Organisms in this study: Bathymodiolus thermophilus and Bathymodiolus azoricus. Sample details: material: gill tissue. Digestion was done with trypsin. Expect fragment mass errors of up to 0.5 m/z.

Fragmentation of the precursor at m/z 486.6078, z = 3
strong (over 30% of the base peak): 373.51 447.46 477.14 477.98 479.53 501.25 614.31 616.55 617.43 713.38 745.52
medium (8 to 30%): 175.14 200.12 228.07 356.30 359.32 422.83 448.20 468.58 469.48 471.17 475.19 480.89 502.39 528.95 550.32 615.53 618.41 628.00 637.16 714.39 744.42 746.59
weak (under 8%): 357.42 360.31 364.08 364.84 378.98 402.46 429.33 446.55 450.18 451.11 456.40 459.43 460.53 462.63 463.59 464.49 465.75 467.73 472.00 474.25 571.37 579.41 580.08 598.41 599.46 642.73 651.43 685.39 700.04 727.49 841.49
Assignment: RAASDIVKEEAIR
Confidence in the match: confident
Formula: C61H108N20O21
Error: +1.2 ppm
Bonds covered: 8 of 12
Precursor neutral mass: 1456.802 Da
Residues the ladder does not order: A3-D5, A11-I12
Peak annotations:
175.14,y1
359.32,y3
617.43,y5
745.52,y6
373.51,y6(2+)
422.83,y7(2+)
479.53,y8(2+)
651.43,y12(2+)
228.07,b2
501.25,b5
614.31,b6
713.38,b7
841.49,b8
550.32,b10(2+)
200.12,a2
480.89,parent-18(3+)
502.39,b5 isotope
618.41,y5 isotope
714.39,b7 isotope
746.59,y6 isotope